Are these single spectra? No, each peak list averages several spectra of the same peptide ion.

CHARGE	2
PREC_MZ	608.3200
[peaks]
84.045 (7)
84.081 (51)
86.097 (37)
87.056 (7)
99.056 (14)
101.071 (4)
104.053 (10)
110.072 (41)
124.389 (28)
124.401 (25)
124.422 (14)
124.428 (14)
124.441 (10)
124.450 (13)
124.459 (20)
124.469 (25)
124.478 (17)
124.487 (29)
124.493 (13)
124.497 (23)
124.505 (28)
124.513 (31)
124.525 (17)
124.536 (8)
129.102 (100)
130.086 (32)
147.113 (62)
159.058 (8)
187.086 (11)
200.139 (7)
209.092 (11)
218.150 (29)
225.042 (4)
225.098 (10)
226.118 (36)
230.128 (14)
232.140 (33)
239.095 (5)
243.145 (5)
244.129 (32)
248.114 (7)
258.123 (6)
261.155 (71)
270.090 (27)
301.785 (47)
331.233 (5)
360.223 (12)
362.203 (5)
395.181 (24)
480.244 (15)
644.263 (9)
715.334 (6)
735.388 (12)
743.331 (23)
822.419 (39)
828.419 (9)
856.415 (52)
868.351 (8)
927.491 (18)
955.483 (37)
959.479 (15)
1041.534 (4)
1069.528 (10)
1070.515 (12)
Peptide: DQDREVLVNK (99%)
Chemical formula: C50H86N16O19 | Explained intensity: 44% | Taxon: Escherichia coli | Order not shown by the fragments: D1-E5
Fragment matches: 84.045 (immonium E-H2O), 84.081 (immonium K-NH3), 86.097 (immonium L/I), 87.056 (immonium N), 101.071 (immonium Q), 129.102 (y1-H2O), 130.086 (y1-NH3), 147.113 (y1), 243.145 (y2-H2O), 244.129 (y2-NH3), 261.155 (y2), 360.223 (y3), 644.263 (b5), 715.334 (a6), 743.331 (b6), 828.419 (a7), 856.415 (b7), 927.491 (a8), 955.483 (b8), 1041.534 (a9), 1069.528 (b9), 1070.515 (b9 isotope)

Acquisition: This one is from Escherichia coli. The data were collected using HCD fragmentation.